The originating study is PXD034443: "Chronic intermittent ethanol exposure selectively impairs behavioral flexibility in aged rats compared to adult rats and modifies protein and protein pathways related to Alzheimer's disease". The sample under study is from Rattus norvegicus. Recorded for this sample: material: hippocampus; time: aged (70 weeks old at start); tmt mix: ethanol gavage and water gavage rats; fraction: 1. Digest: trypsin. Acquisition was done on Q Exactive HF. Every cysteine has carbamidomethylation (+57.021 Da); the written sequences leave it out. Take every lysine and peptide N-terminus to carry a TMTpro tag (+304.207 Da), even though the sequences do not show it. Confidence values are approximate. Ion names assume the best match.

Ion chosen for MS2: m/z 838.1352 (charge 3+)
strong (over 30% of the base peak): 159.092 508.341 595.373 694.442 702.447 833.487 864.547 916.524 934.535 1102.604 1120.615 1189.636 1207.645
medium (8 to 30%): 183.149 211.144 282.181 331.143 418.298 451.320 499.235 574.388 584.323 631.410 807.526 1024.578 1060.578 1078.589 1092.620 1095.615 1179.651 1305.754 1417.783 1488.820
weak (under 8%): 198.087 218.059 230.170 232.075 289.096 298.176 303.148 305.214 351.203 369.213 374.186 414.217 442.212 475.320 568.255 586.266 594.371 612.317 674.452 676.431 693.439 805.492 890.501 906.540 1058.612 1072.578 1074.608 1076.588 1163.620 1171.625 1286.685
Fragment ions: y(1) +K at 451.320 | y(2) +G at 508.341 | y(3) +S at 595.373 | y(4) +V at 694.442 | y(5) +I at 807.526 | y(6) +G at 864.547 | y(7) +C at 1024.578 | y(8) +A at 1095.615 | y(10) +PL at 1305.754 | b(1) +I at 418.298 | b(2) +G at 475.320 | b(3) +V at 574.388 | b(4) +G at 631.410 | b(5) +A at 702.447 | b(6) +M at 833.487 | b(7) +T at 934.535 | b(8) +W at 1120.615 | b(9) +S at 1207.645 | b(11) +PL at 1417.783 | b(12) +A at 1488.820 | y(4)-H2O at 676.431 | y(8)-NH3 at 1078.589 | b(7)-H2O at 916.524 | b(8)-H2O at 1102.604 | b(9)-H2O at 1189.636 | b(10)-H2O at 1286.685 | a(5) at 674.452 | a(6) at 805.492 | a(7) at 906.540 | a(8) at 1092.620 | a(9) at 1179.651 | int PL-CO at 183.149 | int PL at 211.144 | int CG at 218.059 | int AC at 232.075 | int PLA at 282.181 | int ACG at 289.096 | int SPL at 298.176 | int CGI at 331.143 | int SPLA at 369.213 | int PLAC at 442.212 | int PLACG at 499.235 | int PLACGI at 612.317 | immonium W at 159.092 | intact tag at 305.214
Best candidate: IGVGAMTWSPLACGIVSGK - 99%
Modified residues: only the fixed ones
Calculated monoisotopic mass: 2511.3839 Da
Precursor error: -0.0 ppm
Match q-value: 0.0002
Protein: Voltage-gated potassium channel subunit beta-2 (Kcnab2, P62483)
Species: Rattus norvegicus
Observed mass: 2511.384 Da